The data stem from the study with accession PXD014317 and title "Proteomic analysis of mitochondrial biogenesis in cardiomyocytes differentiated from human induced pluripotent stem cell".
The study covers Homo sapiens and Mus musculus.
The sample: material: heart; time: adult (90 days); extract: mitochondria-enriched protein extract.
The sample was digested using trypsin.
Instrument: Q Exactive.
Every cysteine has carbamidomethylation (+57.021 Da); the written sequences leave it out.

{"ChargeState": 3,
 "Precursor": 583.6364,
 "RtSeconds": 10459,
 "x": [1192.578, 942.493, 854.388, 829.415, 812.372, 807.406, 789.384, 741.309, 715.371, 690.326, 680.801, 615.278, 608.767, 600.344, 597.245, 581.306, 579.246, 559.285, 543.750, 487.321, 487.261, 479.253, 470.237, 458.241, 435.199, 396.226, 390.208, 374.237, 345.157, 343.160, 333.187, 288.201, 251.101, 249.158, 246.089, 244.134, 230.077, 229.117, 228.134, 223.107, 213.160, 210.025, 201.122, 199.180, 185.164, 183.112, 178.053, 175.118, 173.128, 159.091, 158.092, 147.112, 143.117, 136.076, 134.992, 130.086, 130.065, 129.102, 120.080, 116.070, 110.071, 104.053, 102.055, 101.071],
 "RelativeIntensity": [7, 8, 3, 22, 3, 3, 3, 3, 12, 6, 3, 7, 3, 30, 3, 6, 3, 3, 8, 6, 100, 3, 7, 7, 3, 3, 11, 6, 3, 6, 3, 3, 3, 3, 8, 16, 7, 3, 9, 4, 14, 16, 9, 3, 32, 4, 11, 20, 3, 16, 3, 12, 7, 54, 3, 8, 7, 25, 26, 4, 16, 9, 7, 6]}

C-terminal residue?
It is arginine (R).

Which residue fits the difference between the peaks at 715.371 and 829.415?
Observed 114.044, residue mass 114.043, matched to asparagine (N).

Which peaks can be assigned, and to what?
101.071: imm Q, 104.053: imm M, 136.076: imm Y, 158.092: y_1-NH3, 175.118: y_1, 185.164: a_2, 201.122: int. DL-CO, 213.160: b_2, 223.107: int. SY-CO, 228.134: int. LN, 229.117: int. DL, 230.077: int. ND, 244.134: y_4++, 246.089: int. GGM, 251.101: int. SY, 343.160: int. LND, 345.157: int. VGGM, 390.208: y_3, 458.241: b_5, 470.237: y_4-NH3, 487.261: y_4, 600.344: y_5, 715.371: y_6, 807.406: b_8, 829.415: y_7, 942.493: y_8

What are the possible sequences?
LVGGMVSYLNDLPSQR
How sure: 99%
Other contenders: nothing close